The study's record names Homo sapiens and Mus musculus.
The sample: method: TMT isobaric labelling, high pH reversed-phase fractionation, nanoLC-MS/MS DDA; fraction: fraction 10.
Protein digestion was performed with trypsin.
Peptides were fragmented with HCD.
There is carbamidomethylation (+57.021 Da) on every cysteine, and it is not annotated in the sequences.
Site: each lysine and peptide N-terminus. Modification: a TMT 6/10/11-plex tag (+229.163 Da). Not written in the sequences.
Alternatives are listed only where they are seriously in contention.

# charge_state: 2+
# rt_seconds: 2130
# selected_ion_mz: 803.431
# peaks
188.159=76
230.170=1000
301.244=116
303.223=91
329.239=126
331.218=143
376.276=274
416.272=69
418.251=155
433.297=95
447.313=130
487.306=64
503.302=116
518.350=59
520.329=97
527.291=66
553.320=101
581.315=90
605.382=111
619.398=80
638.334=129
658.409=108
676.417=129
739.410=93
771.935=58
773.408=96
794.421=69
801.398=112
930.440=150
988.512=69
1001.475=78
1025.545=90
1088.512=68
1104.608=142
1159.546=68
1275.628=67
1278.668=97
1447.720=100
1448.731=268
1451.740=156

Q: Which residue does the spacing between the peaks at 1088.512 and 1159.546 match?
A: The gap comes to 71.034. The residue that fits is alanine (A), residue mass 71.037.

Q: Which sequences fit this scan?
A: TSYGYEASAAK
Est. probability: 0.99
Could also be: none in contention

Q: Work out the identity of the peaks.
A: intact tag at 230.170, a1 at 303.223, b1 at 331.218, y1 at 376.276, b2 at 418.251, y2 at 447.313, y3 at 518.350, a3 at 553.320, b3 at 581.315, y4 at 605.382, b4 at 638.334, y5-18 at 658.409, y5 at 676.417, a5 at 773.408, prec-18^2 at 794.421, b5 at 801.398, b6 at 930.440, b7 at 1001.475, y8 at 1025.545, b8 at 1088.512, b9 at 1159.546
Likely co-fragmented peptide: VSSPATSEVSGK (2+), giving b2 at 416.272, y2 at 433.297, b3 at 503.302, y3 at 520.329, y4 at 619.398, b8 at 988.512, y9 at 1104.608, y11 at 1278.668